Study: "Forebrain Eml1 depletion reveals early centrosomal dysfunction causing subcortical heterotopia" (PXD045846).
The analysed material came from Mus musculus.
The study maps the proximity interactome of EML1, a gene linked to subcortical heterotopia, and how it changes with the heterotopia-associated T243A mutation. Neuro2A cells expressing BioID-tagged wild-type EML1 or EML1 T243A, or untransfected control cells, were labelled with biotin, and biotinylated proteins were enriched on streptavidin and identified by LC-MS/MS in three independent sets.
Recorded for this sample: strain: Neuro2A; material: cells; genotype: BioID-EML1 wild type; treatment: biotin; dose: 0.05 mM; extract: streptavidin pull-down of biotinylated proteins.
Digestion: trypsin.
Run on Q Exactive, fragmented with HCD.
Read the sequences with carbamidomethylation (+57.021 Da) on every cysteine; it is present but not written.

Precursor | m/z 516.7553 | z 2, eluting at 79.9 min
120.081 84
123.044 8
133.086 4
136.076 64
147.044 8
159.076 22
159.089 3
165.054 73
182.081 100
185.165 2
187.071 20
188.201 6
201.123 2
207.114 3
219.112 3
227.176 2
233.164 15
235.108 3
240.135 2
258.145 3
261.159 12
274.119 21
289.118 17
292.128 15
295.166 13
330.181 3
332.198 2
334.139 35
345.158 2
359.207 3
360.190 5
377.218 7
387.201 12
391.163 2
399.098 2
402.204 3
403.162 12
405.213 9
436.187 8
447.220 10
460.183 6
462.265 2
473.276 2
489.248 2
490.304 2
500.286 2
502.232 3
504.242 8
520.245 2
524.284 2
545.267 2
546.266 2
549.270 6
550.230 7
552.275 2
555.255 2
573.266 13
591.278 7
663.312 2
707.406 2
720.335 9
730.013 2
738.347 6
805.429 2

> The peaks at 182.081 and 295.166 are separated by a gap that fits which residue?
Here the gap is 113.085, a match for leucine or isoleucine (L/I) with its residue mass of 113.084.

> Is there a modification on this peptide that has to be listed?
No modification to report.

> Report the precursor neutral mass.
1031.496 Da [(m/z − 1.00728) × 2].

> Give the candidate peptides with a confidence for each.
1. DAFLGSFLY: very high

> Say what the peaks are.
120.081 imm(F), 136.076 imm(Y), 159.076 a2, 182.081 y1, 187.071 b2, 207.114 internal SF-CO, 219.112 internal AF, 233.164 internal FL-CO, 235.108 internal SF, 240.135 internal LGS-H2O, 258.145 internal LGS, 261.159 internal FL, 274.119 internal GSF-H2O, 292.128 internal GSF, 295.166 y2, 332.198 internal AFL, 334.139 b3, 405.213 internal FLGS, 447.220 b4, 504.242 b5, 573.266 b6-H2O, 591.278 b6, 720.335 b7-H2O, 738.347 b7

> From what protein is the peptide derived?
Albumin (ALB, P02769, Bos taurus), residues 347 to 355.

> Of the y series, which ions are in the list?
y1 and y2.